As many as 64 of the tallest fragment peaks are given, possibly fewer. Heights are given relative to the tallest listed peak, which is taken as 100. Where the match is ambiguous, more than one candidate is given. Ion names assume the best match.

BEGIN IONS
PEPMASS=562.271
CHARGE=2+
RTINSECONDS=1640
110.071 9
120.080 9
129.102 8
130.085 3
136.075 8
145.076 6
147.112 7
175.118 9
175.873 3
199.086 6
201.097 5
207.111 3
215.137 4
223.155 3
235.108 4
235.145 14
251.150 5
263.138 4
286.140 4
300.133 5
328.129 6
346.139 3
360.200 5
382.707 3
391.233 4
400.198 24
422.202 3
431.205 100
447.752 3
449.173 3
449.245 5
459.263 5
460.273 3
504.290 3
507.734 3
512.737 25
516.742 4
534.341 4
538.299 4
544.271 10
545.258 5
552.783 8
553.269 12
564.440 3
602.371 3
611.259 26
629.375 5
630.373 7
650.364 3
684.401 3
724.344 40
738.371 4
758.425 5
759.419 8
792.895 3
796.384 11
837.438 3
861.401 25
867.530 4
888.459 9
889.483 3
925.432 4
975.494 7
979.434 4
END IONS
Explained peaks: 110.071 -> imm(H), 120.080 -> imm(F), 136.075 -> imm(Y), 175.118 -> y1, 223.155 -> internal HI-CO, 235.145 -> a2, 251.150 -> internal HI, 263.138 -> b2, 400.198 -> b3, 422.202 -> y6-H2O 2+, 431.205 -> y6 2+, 512.737 -> y7 2+, 553.269 -> p-H2O 2+, 611.259 -> y4, 724.344 -> y5, 861.401 -> y6
Suggested sequence: VYHIEC[Carbamidomethyl]FR - confident
Monoisotopic mass: 1122.5280 Da | Cleavages seen: 5 of 7 | Neutral mass: 1122.527 Da

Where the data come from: Sample details: run type: standard. Precursor fragmentation: HCD. No biological sample was used; the peptides were synthesised.